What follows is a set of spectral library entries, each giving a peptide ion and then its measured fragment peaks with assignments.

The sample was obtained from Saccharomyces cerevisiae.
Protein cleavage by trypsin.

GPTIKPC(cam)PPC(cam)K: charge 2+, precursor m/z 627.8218
MZ=256.132|INT=1 [b3] MZ=341.223|INT=3 MZ=351.206|INT=3 [b4-H2O] MZ=369.210|INT=3 [b4] MZ=386.186|INT=1 [y3-H2O] MZ=500.258|INT=1 [y8 2+] MZ=501.249|INT=10 [y4] MZ=540.770|INT=2 MZ=582.314|INT=2 MZ=599.311|INT=1 [y10 2+]
MZ=661.273|INT=1 [y5] MZ=663.381|INT=1 MZ=754.393|INT=3 [b7] MZ=758.333|INT=29 [y6] MZ=886.430|INT=9 [y7] MZ=999.510|INT=2 [y8] MZ=1000.516|INT=2 MZ=1100.566|INT=2 [y9] MZ=1236.626|INT=5 MZ=1254.632|INT=100 [p]
Probability correct: 0.99

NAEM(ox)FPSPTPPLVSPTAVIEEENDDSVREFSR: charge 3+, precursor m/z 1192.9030
MZ=294.114|INT=3 MZ=315.131|INT=6 [b3] MZ=349.129|INT=3 MZ=383.193|INT=3 [int(PSPT)] MZ=388.152|INT=2 MZ=417.177|INT=2 MZ=440.734|INT=2 [y7 2+] MZ=445.141|INT=4 [b4-NH3] MZ=462.166|INT=37 [b4] MZ=479.193|INT=2
MZ=505.177|INT=3 MZ=522.180|INT=4 MZ=528.212|INT=3 MZ=545.235|INT=2 [b5-CH4SO] MZ=564.218|INT=13 MZ=566.363|INT=3 MZ=581.237|INT=13 [a5] MZ=591.223|INT=3 [b5-H2O] MZ=592.206|INT=3 [b5-NH3] MZ=609.234|INT=38 [b5]
MZ=611.229|INT=2 MZ=677.297|INT=4 [y11 2+] MZ=775.313|INT=2 [b7-H2O] MZ=793.316|INT=4 [b7] MZ=880.455|INT=2 [y7] MZ=910.431|INT=2 MZ=946.462|INT=2 MZ=990.168|INT=5 MZ=991.423|INT=14 [b9] MZ=1034.837|INT=2
MZ=1088.876|INT=2 MZ=1090.514|INT=4 [y19 2+] MZ=1092.498|INT=2 [y9-H2O] MZ=1157.152|INT=2 MZ=1171.575|INT=4 [p-CH4SO 3+] MZ=1194.553|INT=3 MZ=1285.146|INT=2 [y23-NH3 2+] MZ=1393.693|INT=6 MZ=1484.738|INT=40 [b14] MZ=1558.266|INT=5 [y28 2+]
MZ=1558.278|INT=5 MZ=1611.669|INT=2 [y13] MZ=1823.851|INT=3 [y15] MZ=1893.904|INT=2 MZ=2092.984|INT=10 [y18] MZ=2181.011|INT=10 MZ=2279.094|INT=7 [y20] MZ=2489.218|INT=3 [y22] MZ=2586.277|INT=100 [y23] MZ=2687.331|INT=5 [y24]
MZ=2784.396|INT=8 [y25] MZ=2787.366|INT=6 MZ=2787.397|INT=4 MZ=2871.417|INT=12 [y26] MZ=2969.458|INT=19 MZ=2971.471|INT=15 MZ=3115.529|INT=34 [y28] MZ=3115.552|INT=11 MZ=3245.555|INT=4 [y29-NH3] MZ=3391.630|INT=6 [y30]
MZ=3463.661|INT=4 MZ=3513.689|INT=14 MZ=3558.660|INT=6 MZ=3578.697|INT=13
Probability correct: 0.99

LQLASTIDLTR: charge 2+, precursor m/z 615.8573
MZ=225.124|INT=2 [b2-NH3] MZ=226.129|INT=6 MZ=242.065|INT=3 MZ=242.148|INT=50 [b2] MZ=281.166|INT=2 MZ=310.182|INT=4 MZ=355.227|INT=10 MZ=355.236|INT=5 [b3] MZ=360.195|INT=2 MZ=382.174|INT=7
MZ=384.211|INT=1 MZ=389.250|INT=14 [y3] MZ=394.222|INT=7 [y7-H2O 2+] MZ=409.244|INT=4 [b4-NH3] MZ=412.701|INT=8 MZ=477.270|INT=5 MZ=488.227|INT=3 MZ=504.243|INT=9 MZ=504.271|INT=4 [y4] MZ=505.282|INT=3
MZ=510.227|INT=4 MZ=526.819|INT=8 MZ=540.273|INT=6 MZ=541.799|INT=5 MZ=550.309|INT=16 [y10-H2O 2+] MZ=551.277|INT=4 MZ=559.310|INT=5 [y10 2+] MZ=569.326|INT=4 MZ=585.356|INT=3 MZ=598.844|INT=3
MZ=627.332|INT=4 MZ=673.415|INT=3 MZ=699.438|INT=3 MZ=718.139|INT=3 MZ=718.409|INT=24 [y6] MZ=720.445|INT=1 MZ=724.430|INT=4 MZ=725.684|INT=2 MZ=735.323|INT=3 MZ=737.479|INT=3
MZ=775.429|INT=1 MZ=787.433|INT=5 [y7-H2O] MZ=797.436|INT=2 MZ=800.460|INT=4 MZ=802.444|INT=1 MZ=805.219|INT=1 MZ=805.444|INT=59 [y7] MZ=806.496|INT=2 MZ=811.450|INT=2 MZ=815.453|INT=3
MZ=820.430|INT=2 MZ=832.441|INT=4 MZ=858.470|INT=3 [y8-H2O] MZ=876.478|INT=85 [y8] MZ=877.550|INT=2 MZ=905.680|INT=6 MZ=971.560|INT=7 [y9-H2O] MZ=989.561|INT=100 [y9] MZ=989.982|INT=3 MZ=993.054|INT=3
MZ=1003.544|INT=4 MZ=1034.633|INT=4 MZ=1056.596|INT=3 [b10] MZ=1101.590|INT=5
Probability correct: 0.99